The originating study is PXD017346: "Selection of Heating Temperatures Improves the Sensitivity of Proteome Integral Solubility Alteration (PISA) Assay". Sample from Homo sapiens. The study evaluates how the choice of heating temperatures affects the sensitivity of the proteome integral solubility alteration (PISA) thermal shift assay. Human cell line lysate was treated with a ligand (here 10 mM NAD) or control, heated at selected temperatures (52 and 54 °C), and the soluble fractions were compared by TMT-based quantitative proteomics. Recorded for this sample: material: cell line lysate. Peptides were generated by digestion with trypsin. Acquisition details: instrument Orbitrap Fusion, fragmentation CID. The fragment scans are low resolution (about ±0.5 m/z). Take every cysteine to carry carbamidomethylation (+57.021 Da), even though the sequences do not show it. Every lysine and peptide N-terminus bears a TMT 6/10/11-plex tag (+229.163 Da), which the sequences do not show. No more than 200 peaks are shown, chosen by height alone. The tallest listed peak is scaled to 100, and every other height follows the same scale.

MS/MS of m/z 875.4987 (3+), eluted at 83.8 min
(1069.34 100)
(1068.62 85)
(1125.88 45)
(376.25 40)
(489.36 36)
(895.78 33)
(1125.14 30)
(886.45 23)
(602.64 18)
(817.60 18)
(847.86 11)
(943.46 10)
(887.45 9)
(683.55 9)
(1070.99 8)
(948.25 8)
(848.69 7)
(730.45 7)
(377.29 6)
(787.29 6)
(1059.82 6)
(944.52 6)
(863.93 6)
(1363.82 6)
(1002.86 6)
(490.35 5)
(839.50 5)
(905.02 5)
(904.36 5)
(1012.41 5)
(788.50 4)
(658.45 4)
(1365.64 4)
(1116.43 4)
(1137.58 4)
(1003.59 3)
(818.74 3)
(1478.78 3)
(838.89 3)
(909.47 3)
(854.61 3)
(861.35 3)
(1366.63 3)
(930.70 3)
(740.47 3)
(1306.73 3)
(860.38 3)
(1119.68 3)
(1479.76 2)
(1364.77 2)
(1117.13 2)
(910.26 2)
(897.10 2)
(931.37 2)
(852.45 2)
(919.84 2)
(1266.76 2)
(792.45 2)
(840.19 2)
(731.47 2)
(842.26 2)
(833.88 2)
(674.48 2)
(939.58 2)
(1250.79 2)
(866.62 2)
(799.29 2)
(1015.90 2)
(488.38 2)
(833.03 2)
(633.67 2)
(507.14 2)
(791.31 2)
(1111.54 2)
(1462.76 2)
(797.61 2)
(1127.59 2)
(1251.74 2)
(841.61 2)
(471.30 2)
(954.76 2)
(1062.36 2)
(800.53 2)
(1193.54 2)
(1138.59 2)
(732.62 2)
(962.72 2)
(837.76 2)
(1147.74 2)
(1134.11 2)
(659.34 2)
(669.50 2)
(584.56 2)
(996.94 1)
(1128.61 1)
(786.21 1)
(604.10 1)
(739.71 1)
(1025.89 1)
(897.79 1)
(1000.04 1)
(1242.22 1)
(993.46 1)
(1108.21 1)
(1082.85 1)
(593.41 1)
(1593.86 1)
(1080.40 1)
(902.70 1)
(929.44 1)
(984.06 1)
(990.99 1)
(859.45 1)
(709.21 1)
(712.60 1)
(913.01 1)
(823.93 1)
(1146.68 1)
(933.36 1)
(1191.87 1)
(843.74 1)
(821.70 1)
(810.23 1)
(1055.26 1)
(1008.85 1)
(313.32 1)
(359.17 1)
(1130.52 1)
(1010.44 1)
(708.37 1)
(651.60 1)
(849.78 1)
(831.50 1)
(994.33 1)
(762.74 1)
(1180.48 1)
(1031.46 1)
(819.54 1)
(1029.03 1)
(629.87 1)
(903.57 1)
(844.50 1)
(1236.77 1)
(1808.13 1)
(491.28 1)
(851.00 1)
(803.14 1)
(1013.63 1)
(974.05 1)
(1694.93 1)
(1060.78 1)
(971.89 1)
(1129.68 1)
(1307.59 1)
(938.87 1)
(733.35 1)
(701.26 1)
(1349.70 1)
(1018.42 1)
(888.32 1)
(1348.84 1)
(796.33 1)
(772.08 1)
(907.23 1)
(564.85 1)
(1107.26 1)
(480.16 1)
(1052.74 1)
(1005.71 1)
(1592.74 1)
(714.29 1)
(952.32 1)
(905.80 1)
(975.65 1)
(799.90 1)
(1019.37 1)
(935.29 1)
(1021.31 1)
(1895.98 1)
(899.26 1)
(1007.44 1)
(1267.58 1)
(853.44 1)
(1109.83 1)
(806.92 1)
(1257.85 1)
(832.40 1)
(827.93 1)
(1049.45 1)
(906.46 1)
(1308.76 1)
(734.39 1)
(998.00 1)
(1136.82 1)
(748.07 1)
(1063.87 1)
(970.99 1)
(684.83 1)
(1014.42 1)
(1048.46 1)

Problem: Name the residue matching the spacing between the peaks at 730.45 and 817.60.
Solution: The gap comes to 87.15. The residue that fits is serine (S), residue mass 87.03.

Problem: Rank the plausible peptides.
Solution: EEGLEVGPPEVLDTLSQLLK
Match confidence: confident

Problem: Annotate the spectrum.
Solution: 1069.34 = y18^2+, 1068.62 = b18^2+, 376.25 = y1, 489.36 = y2, 895.78 = b15-18^2+, 886.45 = b6, 817.60 = y5, 847.86 = b14^2+, 943.46 = b7, 887.45 = b6 iso1, 683.55 = b11^2+, 948.25 = b16^2+, 730.45 = y4, 377.29 = y1 iso1, 787.29 = b5, 944.52 = b7 iso1, 490.35 = y2 iso1, 904.36 = b15^2+, 658.45 = b4, 1365.64 = b11, 1137.58 = b9, 818.74 = y5 iso1, 1478.78 = b12, 838.89 = b14-18^2+, 1366.63 = b11 iso1, 930.70 = y6, 1479.76 = b12 iso1, 1266.76 = b10, 731.47 = y4 iso1, 1138.59 = b9 iso1, 659.34 = b4 iso1, 1267.58 = b10 iso1

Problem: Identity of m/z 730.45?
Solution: That's y4 at m/z 730.45, in other words the last 4 residues (QLLK), charge 1+.